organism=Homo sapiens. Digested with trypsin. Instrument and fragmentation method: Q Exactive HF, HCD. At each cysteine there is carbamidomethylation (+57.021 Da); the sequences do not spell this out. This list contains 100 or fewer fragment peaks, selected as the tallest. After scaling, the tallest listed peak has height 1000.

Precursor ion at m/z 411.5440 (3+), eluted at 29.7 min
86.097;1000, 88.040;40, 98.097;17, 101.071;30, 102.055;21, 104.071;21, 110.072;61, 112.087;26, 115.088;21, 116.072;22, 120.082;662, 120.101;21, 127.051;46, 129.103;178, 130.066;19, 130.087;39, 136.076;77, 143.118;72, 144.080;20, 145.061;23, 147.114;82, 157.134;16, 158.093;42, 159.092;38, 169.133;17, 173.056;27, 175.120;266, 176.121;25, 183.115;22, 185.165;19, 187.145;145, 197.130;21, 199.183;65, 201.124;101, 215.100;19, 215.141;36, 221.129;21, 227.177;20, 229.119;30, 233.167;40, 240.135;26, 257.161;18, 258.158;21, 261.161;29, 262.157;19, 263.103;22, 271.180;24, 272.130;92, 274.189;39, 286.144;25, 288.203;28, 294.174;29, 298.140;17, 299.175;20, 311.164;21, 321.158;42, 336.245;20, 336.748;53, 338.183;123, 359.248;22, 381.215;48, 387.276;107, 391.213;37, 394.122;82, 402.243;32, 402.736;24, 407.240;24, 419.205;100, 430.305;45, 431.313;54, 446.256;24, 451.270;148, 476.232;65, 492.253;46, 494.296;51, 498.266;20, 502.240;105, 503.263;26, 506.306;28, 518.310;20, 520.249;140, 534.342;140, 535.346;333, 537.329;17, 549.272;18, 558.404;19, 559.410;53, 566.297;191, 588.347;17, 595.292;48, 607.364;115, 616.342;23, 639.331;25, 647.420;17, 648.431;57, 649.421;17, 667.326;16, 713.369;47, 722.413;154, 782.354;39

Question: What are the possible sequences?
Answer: RDFTFDLYR 99%

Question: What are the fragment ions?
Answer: imm(L/I) (86.10), imm(F) (120.08), y1 (175.12), y4 (566.30), y3 (451.27), b4 (520.25), y2 (338.18), b4-H2O (502.24), int. DL-CO (201.12), b3 (419.21), imm(Y) (136.08), y5 (713.37), y2-NH3 (321.16), y1-NH3 (158.09), imm(D) (88.04), b6 (782.35), a3 (391.21), int. DL (229.12), imm(R-NH3) (112.09), y1 isotope (176.12), a5 (639.33), int. DF (263.10), y4-NH3 (549.27), b5 (667.33)

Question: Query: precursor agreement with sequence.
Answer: Compared with the calculated m/z (411.5401), the error amounts to +9.4 ppm.